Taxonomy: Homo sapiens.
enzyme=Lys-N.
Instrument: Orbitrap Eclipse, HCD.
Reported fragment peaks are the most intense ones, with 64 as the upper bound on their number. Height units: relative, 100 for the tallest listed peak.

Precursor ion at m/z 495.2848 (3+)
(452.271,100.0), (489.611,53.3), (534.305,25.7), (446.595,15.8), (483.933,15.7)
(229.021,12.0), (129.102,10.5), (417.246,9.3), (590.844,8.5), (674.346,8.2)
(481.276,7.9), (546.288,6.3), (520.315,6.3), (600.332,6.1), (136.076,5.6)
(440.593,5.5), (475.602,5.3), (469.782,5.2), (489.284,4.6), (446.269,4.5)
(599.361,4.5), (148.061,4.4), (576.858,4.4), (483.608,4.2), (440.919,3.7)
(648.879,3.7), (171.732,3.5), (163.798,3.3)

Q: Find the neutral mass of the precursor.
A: Take the m/z, subtract 1.00728, multiply what remains by 3, and you get 1482.833 Da.

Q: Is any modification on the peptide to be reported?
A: No, none to report.

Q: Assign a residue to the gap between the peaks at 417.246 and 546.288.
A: Observed difference: 129.042. Matching residue: glutamate (E). Residue mass: 129.043.

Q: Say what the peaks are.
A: 148.061 -> y1 +E, 417.246 -> y3 +LR, 546.288 -> y4 +E, 674.346 -> y5 +Q, 600.332 -> y9++, 469.782 -> b7++, 534.305 -> b8++ +E, 590.844 -> b9++ +L, 489.284 -> precursor-H2O+++, 489.611 -> precursor-NH3+++

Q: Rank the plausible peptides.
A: KRRLQQQELRE (prob. 99%)

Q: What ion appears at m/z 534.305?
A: m/z 534.305 is b8++: the first 8 residues (KRRLQQQE), charge 2+.